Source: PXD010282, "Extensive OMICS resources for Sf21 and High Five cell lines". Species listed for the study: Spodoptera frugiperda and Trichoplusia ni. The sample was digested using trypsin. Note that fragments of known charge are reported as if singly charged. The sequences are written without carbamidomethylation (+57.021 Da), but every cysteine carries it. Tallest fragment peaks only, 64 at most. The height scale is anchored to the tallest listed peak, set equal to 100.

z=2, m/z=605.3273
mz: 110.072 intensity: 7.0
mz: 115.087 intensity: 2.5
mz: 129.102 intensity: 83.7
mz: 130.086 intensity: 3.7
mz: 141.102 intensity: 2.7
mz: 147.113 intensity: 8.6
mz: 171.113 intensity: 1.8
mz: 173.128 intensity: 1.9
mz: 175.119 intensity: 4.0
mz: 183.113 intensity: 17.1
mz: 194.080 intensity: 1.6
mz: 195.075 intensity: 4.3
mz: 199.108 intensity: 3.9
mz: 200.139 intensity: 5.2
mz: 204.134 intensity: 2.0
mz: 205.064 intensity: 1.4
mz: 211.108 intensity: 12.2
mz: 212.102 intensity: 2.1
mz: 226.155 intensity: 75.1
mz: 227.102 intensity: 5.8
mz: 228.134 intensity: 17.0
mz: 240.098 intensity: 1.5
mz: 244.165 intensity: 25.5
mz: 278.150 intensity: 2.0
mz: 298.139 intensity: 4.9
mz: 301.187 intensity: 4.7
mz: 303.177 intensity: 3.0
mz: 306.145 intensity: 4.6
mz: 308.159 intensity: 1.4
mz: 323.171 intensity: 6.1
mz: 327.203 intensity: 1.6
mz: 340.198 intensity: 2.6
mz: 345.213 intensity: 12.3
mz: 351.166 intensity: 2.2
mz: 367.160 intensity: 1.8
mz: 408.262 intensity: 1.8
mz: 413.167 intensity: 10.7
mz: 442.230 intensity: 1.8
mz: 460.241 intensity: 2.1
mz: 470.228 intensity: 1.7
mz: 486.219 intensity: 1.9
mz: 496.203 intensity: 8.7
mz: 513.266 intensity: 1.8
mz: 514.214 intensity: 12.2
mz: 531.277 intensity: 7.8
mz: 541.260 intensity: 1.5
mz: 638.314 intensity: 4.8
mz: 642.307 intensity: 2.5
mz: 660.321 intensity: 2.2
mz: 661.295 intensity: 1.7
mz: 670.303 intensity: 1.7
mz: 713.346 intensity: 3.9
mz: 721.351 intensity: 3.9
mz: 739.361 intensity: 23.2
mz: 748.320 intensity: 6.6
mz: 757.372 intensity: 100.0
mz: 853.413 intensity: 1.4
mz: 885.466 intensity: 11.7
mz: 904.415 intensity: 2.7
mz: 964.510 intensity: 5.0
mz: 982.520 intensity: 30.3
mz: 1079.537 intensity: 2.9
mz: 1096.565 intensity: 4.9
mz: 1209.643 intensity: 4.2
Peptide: LNPKPEADTPK (confidence 0.99)
Molecular formula: C53H88N14O18
Monoisotopic mass: 1208.6401 Da
Bonds covered: 10 of 10
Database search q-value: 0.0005
Protein: Intermembrane lipid transfer protein Vps13 (LOC118268319, A0A9R0EA62)
Taxon: Spodoptera frugiperda
Neutral mass: 1208.640 Da
Residues whose order the peaks leave open: none
Labelled peaks: 147.113 is y1, 244.165 is y2, 345.213 is y3, 460.241 is y4, 531.277 is y5, 660.321 is y6, 757.372 is y7, 885.466 is y8, 982.520 is y9, 1096.565 is y10, 228.134 is b2, 129.102 is y1-H2O, 130.086 is y1-NH3, 226.155 is y2-H2O, 327.203 is y3-H2O, 442.230 is y4-H2O, 513.266 is y5-H2O, 642.307 is y6-H2O, 739.361 is y7-H2O, 964.510 is y9-H2O, 1079.537 is y10-NH3, 211.108 is b2-NH3, 308.159 is b3-NH3, 200.139 is a2, 1209.643 is precursor, 171.113 is int TP-CO, 199.108 is int TP, 212.102 is int NP, 227.102 is int PE, 298.139 is int PEA, 340.198 is int NPK, 413.167 is int PEAD, 514.214 is int PEADT, 638.314 is int PKPEAD